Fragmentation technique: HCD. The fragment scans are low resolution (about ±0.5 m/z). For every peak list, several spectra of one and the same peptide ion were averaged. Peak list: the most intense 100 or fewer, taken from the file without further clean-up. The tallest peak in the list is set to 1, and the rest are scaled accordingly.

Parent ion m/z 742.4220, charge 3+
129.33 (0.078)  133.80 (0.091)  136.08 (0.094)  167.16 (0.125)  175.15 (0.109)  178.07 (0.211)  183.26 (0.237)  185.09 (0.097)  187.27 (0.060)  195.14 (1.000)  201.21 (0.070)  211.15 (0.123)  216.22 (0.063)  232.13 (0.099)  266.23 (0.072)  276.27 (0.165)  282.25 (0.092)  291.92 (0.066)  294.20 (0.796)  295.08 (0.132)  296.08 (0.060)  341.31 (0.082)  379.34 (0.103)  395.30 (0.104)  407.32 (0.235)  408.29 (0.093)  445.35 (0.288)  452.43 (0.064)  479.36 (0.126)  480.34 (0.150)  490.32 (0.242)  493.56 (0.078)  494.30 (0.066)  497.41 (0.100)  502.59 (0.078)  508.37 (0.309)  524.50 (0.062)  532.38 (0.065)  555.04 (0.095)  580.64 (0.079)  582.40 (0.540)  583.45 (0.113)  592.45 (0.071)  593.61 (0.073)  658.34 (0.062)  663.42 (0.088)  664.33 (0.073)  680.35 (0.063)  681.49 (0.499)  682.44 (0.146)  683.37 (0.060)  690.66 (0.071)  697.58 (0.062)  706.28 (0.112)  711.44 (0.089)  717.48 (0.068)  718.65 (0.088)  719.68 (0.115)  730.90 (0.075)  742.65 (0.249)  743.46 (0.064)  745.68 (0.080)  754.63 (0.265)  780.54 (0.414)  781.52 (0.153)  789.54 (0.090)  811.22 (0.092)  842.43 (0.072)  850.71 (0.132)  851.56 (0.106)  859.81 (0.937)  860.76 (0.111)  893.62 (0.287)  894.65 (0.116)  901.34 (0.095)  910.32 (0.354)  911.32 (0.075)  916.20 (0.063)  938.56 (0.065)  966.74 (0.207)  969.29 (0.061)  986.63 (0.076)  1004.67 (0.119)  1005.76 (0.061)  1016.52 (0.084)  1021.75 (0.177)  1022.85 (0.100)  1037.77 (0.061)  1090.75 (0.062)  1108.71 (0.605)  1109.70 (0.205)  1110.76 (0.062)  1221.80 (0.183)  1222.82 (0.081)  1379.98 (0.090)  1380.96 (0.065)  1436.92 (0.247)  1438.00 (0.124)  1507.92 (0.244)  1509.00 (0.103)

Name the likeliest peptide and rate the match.
GHVLTPIAGGTISQLVVHNVGR 0.99

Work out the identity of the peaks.
167.16 (a2), 175.15 (y1), 195.14 (b2), 232.13 (y2), 266.23 (a3), 276.27 (b3-H2O), 291.92 (y5(2+)), 294.20 (b3), 341.31 (y6(2+)), 379.34 (a4), 395.30 (b8(2+)), 407.32 (b4), 445.35 (y4), 452.43 (b10(2+)), 490.32 (b5-H2O), 508.37 (b5), 555.04 (y10(2+)), 582.40 (y5), 583.45 (y5 M+1), 663.42 (y6-H2O), 681.49 (y6), 682.44 (y6 M+1), 745.68 (y15-H2O(2+)), 754.63 (y15(2+)), 780.54 (y7), 781.52 (y7 M+1), 789.54 (b8), 811.22 (y16(2+)), 850.71 (y17-H2O(2+)), 859.81 (y17(2+)), 893.62 (y8), 894.65 (y8 M+1), 910.32 (y18(2+)), 966.74 (y19(2+)), 986.63 (b11-H2O), 1004.67 (b11), 1005.76 (b11 M+1), 1021.75 (y9), 1022.85 (y9 M+1), 1090.75 (y10-H2O), 1108.71 (y10), 1109.70 (y10 M+1), 1221.80 (y11), 1222.82 (y11 M+1), 1379.98 (y13), 1380.96 (y13 M+1), 1436.92 (y14), 1438.00 (y14 M+1), 1507.92 (y15), 1509.00 (y15 M+1)